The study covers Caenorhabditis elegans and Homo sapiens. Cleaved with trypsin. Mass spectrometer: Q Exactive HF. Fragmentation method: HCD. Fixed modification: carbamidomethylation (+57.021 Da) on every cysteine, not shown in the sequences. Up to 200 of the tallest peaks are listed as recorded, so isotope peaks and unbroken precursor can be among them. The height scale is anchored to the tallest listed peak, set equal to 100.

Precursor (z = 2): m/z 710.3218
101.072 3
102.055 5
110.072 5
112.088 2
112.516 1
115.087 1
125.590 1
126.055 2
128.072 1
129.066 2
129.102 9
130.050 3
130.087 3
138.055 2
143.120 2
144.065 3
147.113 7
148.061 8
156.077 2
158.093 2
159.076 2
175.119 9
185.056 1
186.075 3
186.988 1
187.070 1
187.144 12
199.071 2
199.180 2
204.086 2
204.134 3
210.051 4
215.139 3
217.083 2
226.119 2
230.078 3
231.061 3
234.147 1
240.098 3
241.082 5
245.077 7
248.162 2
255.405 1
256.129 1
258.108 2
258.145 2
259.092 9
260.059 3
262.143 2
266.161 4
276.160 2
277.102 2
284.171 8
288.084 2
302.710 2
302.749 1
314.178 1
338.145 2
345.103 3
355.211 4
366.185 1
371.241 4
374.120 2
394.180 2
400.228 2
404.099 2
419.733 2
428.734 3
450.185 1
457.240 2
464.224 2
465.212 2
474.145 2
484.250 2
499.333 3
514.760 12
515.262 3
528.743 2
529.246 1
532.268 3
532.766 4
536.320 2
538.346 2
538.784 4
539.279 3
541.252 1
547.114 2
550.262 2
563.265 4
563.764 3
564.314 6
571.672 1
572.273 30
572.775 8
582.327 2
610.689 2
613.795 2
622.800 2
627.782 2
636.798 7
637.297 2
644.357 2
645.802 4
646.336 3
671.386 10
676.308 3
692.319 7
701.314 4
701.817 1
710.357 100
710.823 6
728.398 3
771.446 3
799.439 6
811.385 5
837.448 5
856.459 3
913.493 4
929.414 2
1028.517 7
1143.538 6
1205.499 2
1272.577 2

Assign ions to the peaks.
y1 +E 148.061, y2 +E 277.102, y12 1205.499, b2 +TL 215.139, b3 +R 371.241, b4 +K 499.333, b6 +GD 671.386, b7 +G 728.398, b8 +A 799.439, b8^2+ 400.228, b9 +G 856.459, b9^2+ 428.734, b10 +G 913.493, b10^2+ 457.240, b11 +D 1028.517, b11^2+ 514.760, b12 +D 1143.538, b12^2+ 572.273, b13 +E 1272.577, b13^2+ 636.798, y1-H2O 130.050, y2-H2O 259.092, y3-H2O 374.120, b5-H2O 538.346, b9-H2O^2+ 419.733, b12-H2O^2+ 563.265, b13-H2O^2+ 627.782, a2 187.144, a8 771.446, parent-H2O^2+ 701.314, internal GA-CO 101.072, internal GA 129.066, internal DE-CO 217.083, internal GDG 230.078, internal DD 231.061, internal DE 245.077, internal GDD 288.084, internal GGDD 345.103, Imm-E 102.055, Imm-R-NH3 112.088, b11^2+ isotope 515.262, b12-H2O^2+ isotope 563.764, b12^2+ isotope 572.775, b13^2+ isotope 637.297, parent-H2O^2+ isotope 701.817

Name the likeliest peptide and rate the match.
TLRKGDGAGGDDEE (99%)

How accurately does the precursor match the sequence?
That is an error of +1.2 ppm, since the calculated m/z is 710.3210.

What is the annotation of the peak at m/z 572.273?
The m/z 572.273 peak is b12^2+, meaning the first 12 residues (TLRKGDGAGGDD), charge 2+.

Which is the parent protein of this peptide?
Small ribosomal subunit protein uS4 (rps-9, Q20228, Caenorhabditis elegans), residues 176 to 189.